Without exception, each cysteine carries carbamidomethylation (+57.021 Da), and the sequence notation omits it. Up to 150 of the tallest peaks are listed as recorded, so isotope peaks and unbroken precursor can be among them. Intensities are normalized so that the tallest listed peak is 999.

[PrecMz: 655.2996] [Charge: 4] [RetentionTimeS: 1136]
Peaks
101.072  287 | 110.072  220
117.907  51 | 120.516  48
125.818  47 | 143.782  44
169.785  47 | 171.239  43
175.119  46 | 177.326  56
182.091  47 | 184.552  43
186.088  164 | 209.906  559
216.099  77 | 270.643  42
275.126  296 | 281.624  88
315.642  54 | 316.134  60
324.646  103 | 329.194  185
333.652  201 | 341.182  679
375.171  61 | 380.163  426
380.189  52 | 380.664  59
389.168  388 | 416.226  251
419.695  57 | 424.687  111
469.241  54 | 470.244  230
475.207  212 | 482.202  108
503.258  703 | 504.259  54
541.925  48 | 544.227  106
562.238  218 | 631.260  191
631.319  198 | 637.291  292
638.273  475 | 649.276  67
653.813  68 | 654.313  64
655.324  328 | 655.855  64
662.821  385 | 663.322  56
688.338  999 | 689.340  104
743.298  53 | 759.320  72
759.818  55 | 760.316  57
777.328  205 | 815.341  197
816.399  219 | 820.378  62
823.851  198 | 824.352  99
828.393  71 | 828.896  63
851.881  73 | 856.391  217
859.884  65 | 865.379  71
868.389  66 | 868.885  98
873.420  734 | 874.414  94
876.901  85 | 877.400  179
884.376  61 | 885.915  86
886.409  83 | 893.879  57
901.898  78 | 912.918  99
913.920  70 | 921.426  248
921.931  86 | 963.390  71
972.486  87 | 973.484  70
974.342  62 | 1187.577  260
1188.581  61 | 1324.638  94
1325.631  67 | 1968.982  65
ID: HHEASSQADSSR(+0.98)HSQVGQGQSSGPR - 75%; HHEASSQADSSRHSQ(+0.98)VGQGQSSGPR - 25%
Too few site-determining ions to place the modification firmly.
Protein: Filaggrin (FLG, P20930); Location: 588-612; Species: Homo sapiens
Peak annotations under the best match: 175.119 [y1], 329.194 [y3], 416.226 [y4], 503.258 [y5], 631.319 [y6], 688.338 [y7], 816.399 [y8], 873.420 [y9], 972.486 [y10], 1187.577 [y12], 1324.638 [y13], 662.821 [y13²⁺], 828.393 [y16²⁺], 885.915 [y17²⁺], 921.426 [y18²⁺], 275.126 [b2], 475.207 [b4], 562.238 [b5], 281.624 [b5²⁺], 649.276 [b6], 777.328 [b7], 389.168 [b7²⁺], 424.687 [b8²⁺], 963.390 [b9], 482.202 [b9²⁺], 823.851 [b15²⁺], 901.898 [b17²⁺], 856.391 [y9-NH3], 876.901 [y17-H2O²⁺], 877.400 [y17-NH3²⁺], 912.918 [y18-NH3²⁺], 544.227 [b5-H2O], 631.260 [b6-H2O], 316.134 [b6-H2O²⁺], 759.320 [b7-H2O], 380.163 [b7-H2O²⁺], 815.341 [b15-NH3²⁺], 186.088 [internal GQ], 216.099 [internal SQ], 101.072 [imm. Q], 110.072 [imm. H], 380.664 [b7-H2O²⁺ isotope], 504.259 [y5 isotope], 663.322 [y13²⁺ isotope], 689.340 [y7 isotope], 824.352 [b15²⁺ isotope], 828.896 [y16²⁺ isotope], 886.409 [y17²⁺ isotope], 921.931 [y18²⁺ isotope], 973.484 [y10 isotope], 1188.581 [y12 isotope], 1325.631 [y13 isotope]

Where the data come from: The analysed material came from Homo sapiens. Recorded for this sample: material: stimulated saliva; extract: LysC and trypsin digest; method: nano-LC C18 reversed phase, Q Exactive HF, top12 DDA HCD. The protease here was trypsin. MS/MS fragmentation: HCD.